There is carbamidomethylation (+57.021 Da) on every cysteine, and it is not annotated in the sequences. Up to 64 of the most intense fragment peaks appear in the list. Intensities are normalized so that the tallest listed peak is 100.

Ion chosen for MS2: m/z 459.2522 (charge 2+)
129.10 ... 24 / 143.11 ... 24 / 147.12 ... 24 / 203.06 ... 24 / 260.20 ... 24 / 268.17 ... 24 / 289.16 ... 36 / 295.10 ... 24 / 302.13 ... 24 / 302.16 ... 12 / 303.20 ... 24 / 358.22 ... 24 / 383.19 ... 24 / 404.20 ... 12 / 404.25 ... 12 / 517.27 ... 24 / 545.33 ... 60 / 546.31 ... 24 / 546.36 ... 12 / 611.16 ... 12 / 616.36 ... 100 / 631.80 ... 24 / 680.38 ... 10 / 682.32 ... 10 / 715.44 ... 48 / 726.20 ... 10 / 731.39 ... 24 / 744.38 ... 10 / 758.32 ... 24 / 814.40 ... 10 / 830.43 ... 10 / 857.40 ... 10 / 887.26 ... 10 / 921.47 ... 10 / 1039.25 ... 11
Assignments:
y5	545.33
y6	616.36
y7	715.44
y7^2+	358.22
b2	203.06
y1-18	129.10
Candidates, best first: {"SDVAGEVLK": "very likely, 90%"}
Mods: none
Chemical formula: C39H68N10O15
Bond coverage: 3 of 8
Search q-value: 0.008
Protein: Uncharacterized protein LOC101511343 (LOC101511343, A0A1S2Y7D7)
Location: 256-264
Protein's organism: Cicer arietinum
Neutral mass: 916.490 Da
Residues whose order the peaks leave open: S1-D2, G5-K9

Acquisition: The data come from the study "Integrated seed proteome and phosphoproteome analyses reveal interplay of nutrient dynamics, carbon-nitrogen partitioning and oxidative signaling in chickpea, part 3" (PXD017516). The analysed material came from Cicer arietinum. Phosphoproteome study of chickpea seeds across three sequential developmental phases (nutrient synthesis, accumulation and utilization), spanning the photoheterotrophic developing seed to mature and germinating seeds. TiO2-enriched phosphopeptides from each phase were analysed in triplicate. Digestion enzyme: trypsin. The experiment used TripleTOF 6600 as its mass spectrometer.